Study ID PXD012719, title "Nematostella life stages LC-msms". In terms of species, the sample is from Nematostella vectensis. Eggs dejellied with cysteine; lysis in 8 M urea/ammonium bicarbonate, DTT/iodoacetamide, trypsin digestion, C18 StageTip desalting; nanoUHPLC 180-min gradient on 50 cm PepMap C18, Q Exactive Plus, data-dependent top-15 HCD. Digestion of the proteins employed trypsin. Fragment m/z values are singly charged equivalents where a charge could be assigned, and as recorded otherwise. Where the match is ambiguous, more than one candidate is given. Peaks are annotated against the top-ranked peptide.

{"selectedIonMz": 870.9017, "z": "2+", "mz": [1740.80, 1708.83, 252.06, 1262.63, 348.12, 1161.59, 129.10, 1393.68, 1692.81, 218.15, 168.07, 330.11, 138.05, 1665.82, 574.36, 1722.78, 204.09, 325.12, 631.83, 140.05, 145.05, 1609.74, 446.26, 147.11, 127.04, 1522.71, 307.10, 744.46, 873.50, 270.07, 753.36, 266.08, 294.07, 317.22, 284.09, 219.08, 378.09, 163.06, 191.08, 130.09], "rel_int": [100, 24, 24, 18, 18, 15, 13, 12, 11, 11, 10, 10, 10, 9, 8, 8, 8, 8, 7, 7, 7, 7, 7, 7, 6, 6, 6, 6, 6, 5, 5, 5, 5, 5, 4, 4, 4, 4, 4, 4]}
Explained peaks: 1740.80 -> p | 1262.63 -> y11 | 348.12 -> b3 | 1161.59 -> y10 | 129.10 -> y1-H2O | 1393.68 -> y12 | 218.15 -> y2 | 330.11 -> b3-H2O | 574.36 -> y5 | 631.83 -> y11²⁺ | 1609.74 -> y14 | 446.26 -> y4 | 147.11 -> y1 | 1522.71 -> y13 | 744.46 -> y7 | 873.50 -> y8 | 317.22 -> y3 | 219.08 -> b2 | 191.08 -> a2 | 130.09 -> y1-NH3
Putative peptide: MSEMTC(cam)QEAVKEVAK
Confidence: 0.99
Alternatives: nothing close
PTMs: carbamidomethylation on C6
Bond coverage: 12 of 14
From protein: Proteasome subunit alpha type (NEMVEDRAFT_v1g235516, A7SIA2)
Protein positions: 181-195
Neutral mass: 1739.789 Da
Residues whose order the peaks leave open: C6-Q7, A9-V10